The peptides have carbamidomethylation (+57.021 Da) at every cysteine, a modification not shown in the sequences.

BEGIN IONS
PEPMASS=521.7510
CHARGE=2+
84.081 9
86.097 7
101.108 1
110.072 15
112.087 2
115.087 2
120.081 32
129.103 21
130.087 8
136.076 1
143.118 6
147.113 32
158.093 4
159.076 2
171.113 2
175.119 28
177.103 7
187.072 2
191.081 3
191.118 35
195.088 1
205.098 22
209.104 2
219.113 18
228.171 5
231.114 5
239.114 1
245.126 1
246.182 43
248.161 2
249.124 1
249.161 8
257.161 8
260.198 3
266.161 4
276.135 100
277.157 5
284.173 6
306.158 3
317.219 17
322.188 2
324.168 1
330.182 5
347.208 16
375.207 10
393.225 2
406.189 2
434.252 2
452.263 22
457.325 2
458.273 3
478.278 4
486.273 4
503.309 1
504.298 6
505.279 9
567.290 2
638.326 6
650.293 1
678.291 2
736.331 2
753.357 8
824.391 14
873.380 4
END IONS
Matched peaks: 147.113 (y1 +K), 284.173 (y2 +H), 452.263 (y4 +PA), 567.290 (y5 +D), 638.326 (y6 +A), 753.357 (y7 +D), 824.391 (y8 +A), 219.113 (b2 +AF), 129.103 (y1-H2O), 130.087 (y1-NH3), 266.161 (y2-H2O), 434.252 (y4-H2O), 736.331 (y7-NH3), 191.118 (a2), 306.158 (int(PAH)), 84.081 (K-NH3 immonium), 101.108 (K immonium), 110.072 (H immonium), 120.081 (F immonium)
Top candidate: AFADADPAHK
Conf.: firm, 99%
Lower-ranked matches: none found
Mods: none; Molecular formula: C46H67N13O15; Theoretical neutral mass: 1041.4880 Da; Precursor error: -0.5 ppm; Intensity explained: 40%; Protein's organism: Streptomyces rimosus; Stretches of unproven order: A1-F2, P7-A8

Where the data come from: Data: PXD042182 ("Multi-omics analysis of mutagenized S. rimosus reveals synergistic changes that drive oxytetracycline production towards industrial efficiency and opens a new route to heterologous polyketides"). Sample organism: Streptomyces rimosus subsp. rimosus. Experimental condition: material: cells. The digest was prepared with trypsin. Instrument used: Q Exactive HF. Note that fragments of known charge are reported as if singly charged.